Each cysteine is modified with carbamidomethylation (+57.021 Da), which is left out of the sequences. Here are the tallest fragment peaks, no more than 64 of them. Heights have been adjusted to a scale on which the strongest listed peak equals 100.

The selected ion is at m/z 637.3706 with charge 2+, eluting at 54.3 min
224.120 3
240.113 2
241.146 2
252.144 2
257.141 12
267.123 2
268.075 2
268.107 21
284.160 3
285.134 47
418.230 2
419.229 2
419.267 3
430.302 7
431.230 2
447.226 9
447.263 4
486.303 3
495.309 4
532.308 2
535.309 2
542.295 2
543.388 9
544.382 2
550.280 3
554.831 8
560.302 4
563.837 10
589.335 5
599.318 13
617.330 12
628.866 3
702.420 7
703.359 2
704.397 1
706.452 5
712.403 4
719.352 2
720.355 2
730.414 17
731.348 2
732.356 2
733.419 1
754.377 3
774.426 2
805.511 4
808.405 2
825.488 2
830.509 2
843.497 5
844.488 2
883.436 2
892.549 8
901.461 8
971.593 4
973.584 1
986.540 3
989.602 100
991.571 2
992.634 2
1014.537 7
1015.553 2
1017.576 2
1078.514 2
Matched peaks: a(2) 257.141; b(2)-H2O 267.123; int(PSV) 284.160; b(2) 285.134; y(4) 430.302; int(PSVY) 447.226; int(YLGI) 447.263; y(9)-H2O(2+) 486.303; y(9)(2+) 495.309; y(5) 543.388; b(5)-H2O 550.280; y(10)-H2O(2+) 554.831; y(10)(2+) 563.837; int(PSVYLG) 617.330; precursor-NH3(2+) 628.866; a(6) 703.359; y(6) 706.452; b(6) 731.348; y(7) 805.511; b(8)-H2O 883.436; y(8) 892.549; b(8) 901.461; y(9)-H2O 971.593; a(9) 986.540; y(9) 989.602; b(9) 1014.537
Top hit: FHPSVYLGIIK (99%)
PTMs: none
Chemical formula: C63H96N14O14
Error: +2.8 ppm
Matched intensity: 67%
Backbone bonds with an ion: 9 of 10
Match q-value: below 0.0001
Precursor neutral mass: 1272.727 Da

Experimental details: Sampled organism(s): Adineta vaga. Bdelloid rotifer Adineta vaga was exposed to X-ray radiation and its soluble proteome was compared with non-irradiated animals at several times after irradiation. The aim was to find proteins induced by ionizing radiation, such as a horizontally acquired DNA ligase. Sample conditions: material: whole animal soluble protein extract. Cleaved with trypsin. Source instrument: timsTOF Pro.